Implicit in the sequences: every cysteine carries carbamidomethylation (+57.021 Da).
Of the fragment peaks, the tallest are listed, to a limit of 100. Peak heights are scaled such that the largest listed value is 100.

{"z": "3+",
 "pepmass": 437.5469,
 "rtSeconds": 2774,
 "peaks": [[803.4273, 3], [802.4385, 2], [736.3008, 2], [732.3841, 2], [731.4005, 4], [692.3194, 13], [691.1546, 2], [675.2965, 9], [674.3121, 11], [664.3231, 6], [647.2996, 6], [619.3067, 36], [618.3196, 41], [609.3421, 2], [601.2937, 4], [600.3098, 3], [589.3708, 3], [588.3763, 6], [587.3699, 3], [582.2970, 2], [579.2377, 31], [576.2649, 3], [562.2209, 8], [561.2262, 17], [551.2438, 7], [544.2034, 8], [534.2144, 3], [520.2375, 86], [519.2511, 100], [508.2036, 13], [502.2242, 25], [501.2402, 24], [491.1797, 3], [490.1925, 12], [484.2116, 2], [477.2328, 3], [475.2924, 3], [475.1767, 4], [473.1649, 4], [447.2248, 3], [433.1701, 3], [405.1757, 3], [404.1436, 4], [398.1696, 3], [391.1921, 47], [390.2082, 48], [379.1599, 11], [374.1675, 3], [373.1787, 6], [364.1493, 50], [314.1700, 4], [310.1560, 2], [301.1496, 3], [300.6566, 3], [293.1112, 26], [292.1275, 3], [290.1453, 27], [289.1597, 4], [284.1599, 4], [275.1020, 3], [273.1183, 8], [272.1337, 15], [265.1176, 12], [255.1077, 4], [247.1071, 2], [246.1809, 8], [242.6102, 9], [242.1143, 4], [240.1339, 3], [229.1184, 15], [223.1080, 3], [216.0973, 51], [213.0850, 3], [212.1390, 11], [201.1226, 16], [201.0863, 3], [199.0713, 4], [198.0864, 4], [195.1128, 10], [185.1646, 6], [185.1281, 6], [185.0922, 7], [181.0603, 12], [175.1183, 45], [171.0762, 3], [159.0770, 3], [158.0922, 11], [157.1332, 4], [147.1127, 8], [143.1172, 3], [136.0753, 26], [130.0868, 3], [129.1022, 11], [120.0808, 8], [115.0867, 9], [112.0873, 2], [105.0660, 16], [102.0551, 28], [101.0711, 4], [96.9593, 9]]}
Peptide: SQYEALVETN[Deamidated]R (probable, 90%); else SQYEALVETNR as its M+1 isotope (unlikely, 10%)
PTMs: deamidation on N10
Molecular formula: C55H87N15O22
Matched intensity: 61%
Backbone bonds with an ion: 9 of 10
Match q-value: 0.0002
Neutral mass: 1309.619 Da
Labelled peaks (top candidate): y1 = 175.12, y2 = 290.15, y3 = 391.19, y4 = 520.24, y5 = 619.31, y5 2+ = 310.16, y6 = 732.38, y7 = 803.43, b2 = 216.10, b3 = 379.16, b4 = 508.20, b5 = 579.24, b6 = 692.32, y1-NH3 = 158.09, y2-H2O = 272.13, y2-NH3 = 273.12, y3-H2O = 373.18, y3-NH3 = 374.17, y4-H2O = 502.22, y5-H2O = 601.29, y5-H2O 2+ = 301.15, b2-H2O = 198.09, b2-NH3 = 199.07, b4-H2O = 490.19, b4-NH3 = 491.18, b5-H2O = 561.23, b5-NH3 = 562.22, b6-H2O = 674.31, b6-NH3 = 675.30, a5 = 551.24, internal-AL-CO = 157.13, internal-AL = 185.13, internal-EA = 201.09, internal-VE-CO = 201.12, internal-VE = 229.12, internal-YE-CO = 265.12, internal-YE-H2O = 275.10, internal-QY = 292.13, internal-YE = 293.11, internal-EAL = 314.17, internal-YEA = 364.15, internal-YEAL = 477.23, imm. Q = 101.07, imm. E = 102.06, imm. R-NH3 = 112.09, imm. Y = 136.08

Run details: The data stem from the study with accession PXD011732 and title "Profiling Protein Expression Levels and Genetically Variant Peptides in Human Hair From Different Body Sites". The analysed material came from Homo sapiens. Proteolysis: trypsin. How were the spectra acquired? On Q Exactive, using HCD.